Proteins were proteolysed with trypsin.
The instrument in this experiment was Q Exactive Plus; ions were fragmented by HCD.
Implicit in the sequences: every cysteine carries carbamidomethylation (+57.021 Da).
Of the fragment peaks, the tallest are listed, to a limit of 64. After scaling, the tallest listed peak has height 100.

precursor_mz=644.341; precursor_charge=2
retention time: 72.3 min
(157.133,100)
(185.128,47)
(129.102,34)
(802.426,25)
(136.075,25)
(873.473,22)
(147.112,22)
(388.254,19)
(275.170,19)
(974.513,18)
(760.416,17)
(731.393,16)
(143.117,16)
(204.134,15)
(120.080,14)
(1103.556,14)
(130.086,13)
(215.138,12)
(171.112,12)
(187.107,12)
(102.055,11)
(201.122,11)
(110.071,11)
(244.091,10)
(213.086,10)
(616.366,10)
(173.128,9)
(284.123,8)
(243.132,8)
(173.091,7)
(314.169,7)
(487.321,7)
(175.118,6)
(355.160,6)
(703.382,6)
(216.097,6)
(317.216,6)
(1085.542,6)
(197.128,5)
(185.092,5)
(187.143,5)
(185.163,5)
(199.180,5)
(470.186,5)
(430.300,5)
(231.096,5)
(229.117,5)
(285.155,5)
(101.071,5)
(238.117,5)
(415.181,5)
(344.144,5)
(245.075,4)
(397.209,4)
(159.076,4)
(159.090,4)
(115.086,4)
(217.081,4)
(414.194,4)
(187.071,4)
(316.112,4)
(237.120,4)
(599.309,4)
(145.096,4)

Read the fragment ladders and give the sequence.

The uncharged mass of the precursor at m/z 644.341 (2+) is 1286.667 Da.

y ladder, read from the C-terminal end, beginning with water plus a proton (19.018):
y1 147.112: +128.094 = K
y2 204.134: +57.022 = G
y3 275.170: +71.036 = A
y4 388.254: +113.084 = L/I
y5 487.321: +99.067 = V
y6 616.366: +129.045 = E
y7 731.393: +115.027 = D
y8 802.426: +71.033 = A
y10 974.513: +172.087 = tentatively A + T, order unknown
y11 1103.556: +129.043 = E
Taking the last y ion from MH+ leaves 184.12 = tentatively A + L/I, order unknown

b ions: N-terminus first, starting mass one proton (1.007):
b2 185.128: +184.121 = tentatively A + L/I, order unknown
b3 314.169: +129.041 = E

Sequence with mass gaps: [184.121]E[172.087]ADEVLAGK. I and L are not distinguished.

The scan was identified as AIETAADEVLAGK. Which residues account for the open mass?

AI accounts for the 184.121 gap (calc. 184.121).
TA accounts for the 172.087 gap (calc. 172.085).
The whole peptide comes to 1286.672 Da, against 1286.667 measured.

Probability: 0.99
Peak assignments:
147.112  y1
204.134  y2
275.170  y3
388.254  y4
487.321  y5
616.366  y6
731.393  y7
802.426  y8
974.513  y10
1103.556  y11
185.128  b2
314.169  b3
129.102  y1-H2O
130.086  y1-NH3
187.107  y2-NH3
1085.542  y11-H2O
397.209  b4-H2O
157.133  a2
145.096  int TA-CO
159.076  int AD-CO
173.091  int TA
187.071  int AD
201.122  int EV-CO
213.086  int ET-H2O
215.138  int IE-CO
217.081  int DE-CO
229.117  int EV
231.096  int ET
243.132  int IE
245.075  int DE
316.112  int ADE
344.144  int DEV
415.181  int ADEV
102.055  immonium E